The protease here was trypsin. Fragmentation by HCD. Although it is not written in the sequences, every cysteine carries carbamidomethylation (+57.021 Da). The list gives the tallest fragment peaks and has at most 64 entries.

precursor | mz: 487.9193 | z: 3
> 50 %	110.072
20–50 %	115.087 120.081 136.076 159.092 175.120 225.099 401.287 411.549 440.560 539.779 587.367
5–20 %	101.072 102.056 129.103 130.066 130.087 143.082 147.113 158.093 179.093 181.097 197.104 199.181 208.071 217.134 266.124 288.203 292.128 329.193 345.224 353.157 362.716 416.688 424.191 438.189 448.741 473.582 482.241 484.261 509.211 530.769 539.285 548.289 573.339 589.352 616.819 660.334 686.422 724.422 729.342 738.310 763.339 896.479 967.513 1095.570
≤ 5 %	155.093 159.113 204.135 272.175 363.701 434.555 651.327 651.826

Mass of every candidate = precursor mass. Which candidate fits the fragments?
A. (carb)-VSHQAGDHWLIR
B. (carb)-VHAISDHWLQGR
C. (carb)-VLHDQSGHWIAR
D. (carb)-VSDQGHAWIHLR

Selected: A, (carb)-VSHQAGDHWLIR.

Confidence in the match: 99%
Assignments:
y1	175.120
y2	288.203
y3	401.287
y4	587.367
y5	724.422
y5(2+)	362.716
y7	896.479
y7(2+)	448.741
y8	967.513
y8(2+)	484.261
y9	1095.570
y9(2+)	548.289
y10(2+)	616.819
y10(3+)	411.549
y11(2+)	660.334
y11(3+)	440.560
b1	143.082
b7	738.310
b8(2+)	438.189
y1-17	158.093
y9-18(2+)	539.285
y9-17(2+)	539.779
y11-18(2+)	651.327
y11-17(2+)	651.826
a1	115.087
p-17(3+)	482.241
internal SH-28	197.104
internal SH	225.099
internal HQ	266.124
internal SHQ	353.157
internal SHQA	424.191
immonium Q	101.072
immonium H	110.072
immonium W	159.092